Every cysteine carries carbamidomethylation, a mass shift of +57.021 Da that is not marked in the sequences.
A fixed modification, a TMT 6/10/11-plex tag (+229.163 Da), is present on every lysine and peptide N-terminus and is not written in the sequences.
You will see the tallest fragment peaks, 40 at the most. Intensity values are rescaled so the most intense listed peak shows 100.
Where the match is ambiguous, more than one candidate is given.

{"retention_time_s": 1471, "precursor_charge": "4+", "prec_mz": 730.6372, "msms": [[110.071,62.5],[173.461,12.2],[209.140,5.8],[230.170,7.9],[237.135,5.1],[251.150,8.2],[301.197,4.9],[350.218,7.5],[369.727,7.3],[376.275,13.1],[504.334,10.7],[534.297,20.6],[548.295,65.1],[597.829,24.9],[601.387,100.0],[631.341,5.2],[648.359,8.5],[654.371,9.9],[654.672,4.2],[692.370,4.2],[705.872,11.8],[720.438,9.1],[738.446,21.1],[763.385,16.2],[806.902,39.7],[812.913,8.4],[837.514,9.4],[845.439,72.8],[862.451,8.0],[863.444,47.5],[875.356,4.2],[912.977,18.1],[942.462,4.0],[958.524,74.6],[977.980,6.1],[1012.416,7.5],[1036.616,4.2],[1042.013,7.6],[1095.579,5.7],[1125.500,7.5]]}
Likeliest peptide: LQCVDLHVISN(+0.98)DVCAQVHPQK
Assignment confidence: confident, 98%
Other candidates: none
Mods: deamidation on N11
Monoisotopic mass: 2918.5148 Da
Precursor mass error: +1.7 ppm
Matched intensity: 93%
Bonds covered: 17 of 20
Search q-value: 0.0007
Protein match: Prostate-specific antigen (KLK3, P07288)
Precursor neutral mass: 2918.520 Da
Ion assignments:
  601.387 y3
  958.524 b6
  845.439 b5
  548.295 b7(2+)
  110.071 H immonium
  863.444 y13(2+)
  806.902 y12(2+)
  597.829 b8(2+)
  738.446 y4
  912.977 y14(2+)
  763.385 y11(2+)
  376.275 y1
  705.872 y10(2+)
  504.334 y2
  654.371 b9(2+)
  837.514 y5
  720.438 y4-18
  648.359 y9(2+)
  812.913 b12(2+)
  251.150 internal LH
  862.451 b13(2+)
  230.170 intact tag
  1042.013 b16(2+)
  350.218 internal LHV
  369.727 y4(2+)
  977.980 b15(2+)
  209.140 internal HV-28
  1095.579 b7
  631.341 b3
  237.135 internal HV
  301.197 y3(2+)
  654.672 y15(3+)
  692.370 y16(3+)
  1036.616 y7
  942.462 b14(2+)

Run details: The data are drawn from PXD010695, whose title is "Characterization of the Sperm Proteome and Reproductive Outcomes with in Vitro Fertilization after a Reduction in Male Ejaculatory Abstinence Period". The biological source of the sample is Homo sapiens. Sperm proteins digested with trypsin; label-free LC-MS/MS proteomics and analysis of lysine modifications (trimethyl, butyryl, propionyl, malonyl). Recorded for this sample: material: sperm from semen; clinical group: normal. For digestion, trypsin was used. Instrument: Orbitrap Fusion (fragmentation by HCD).